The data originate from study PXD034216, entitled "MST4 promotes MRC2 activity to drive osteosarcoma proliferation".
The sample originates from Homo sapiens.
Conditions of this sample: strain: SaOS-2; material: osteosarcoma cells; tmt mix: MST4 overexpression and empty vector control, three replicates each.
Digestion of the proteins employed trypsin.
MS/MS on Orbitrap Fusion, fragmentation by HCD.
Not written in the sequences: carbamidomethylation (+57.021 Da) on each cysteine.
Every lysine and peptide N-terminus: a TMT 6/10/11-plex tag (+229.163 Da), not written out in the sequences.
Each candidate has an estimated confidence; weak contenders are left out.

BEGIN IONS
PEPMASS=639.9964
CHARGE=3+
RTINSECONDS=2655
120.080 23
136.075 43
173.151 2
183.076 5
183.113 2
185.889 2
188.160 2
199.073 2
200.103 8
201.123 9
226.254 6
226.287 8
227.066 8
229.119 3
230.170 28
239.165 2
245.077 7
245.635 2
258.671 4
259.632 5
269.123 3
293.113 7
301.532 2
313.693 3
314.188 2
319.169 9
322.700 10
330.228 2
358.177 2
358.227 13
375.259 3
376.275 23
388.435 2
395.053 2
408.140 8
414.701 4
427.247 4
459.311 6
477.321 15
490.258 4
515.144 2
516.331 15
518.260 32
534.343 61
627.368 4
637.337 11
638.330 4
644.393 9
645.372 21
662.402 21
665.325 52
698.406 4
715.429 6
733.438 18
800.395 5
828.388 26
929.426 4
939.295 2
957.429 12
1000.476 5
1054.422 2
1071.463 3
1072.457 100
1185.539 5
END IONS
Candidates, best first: {"QCFYEDIAQGTK": "99%"}
Elemental formula: C79[13C]8H134N18[15N]2O26S | Mass error: -1.8 ppm | Matched intensity: 86% | Bond coverage: 11 of 11 | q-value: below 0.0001 | Precursor neutral mass: 1916.967 Da
Ion assignments:
1072.457,b6
534.343,y3
665.325,b3
136.075,imm(Y)
518.260,b2
230.170,whole tag
828.388,b4
376.275,y1
120.080,imm(F)
662.402,y4
645.372,y4-NH3
733.438,y5
477.321,y2
516.331,y3-H2O
358.227,b1
957.429,b5
637.337,a3
322.700,y4-H2O^2
644.393,y4-H2O
201.123,internal-DI-CO
200.103,internal-AQ
408.140,internal-YED
227.066,internal-ED-H2O
245.077,internal-ED
293.113,internal-YE
715.429,y5-H2O
459.311,y2-H2O
1185.539,b7
800.395,a4
490.258,a2
258.671,y3-H2O^2
229.119,internal-DI
330.228,a1
239.165,y2^2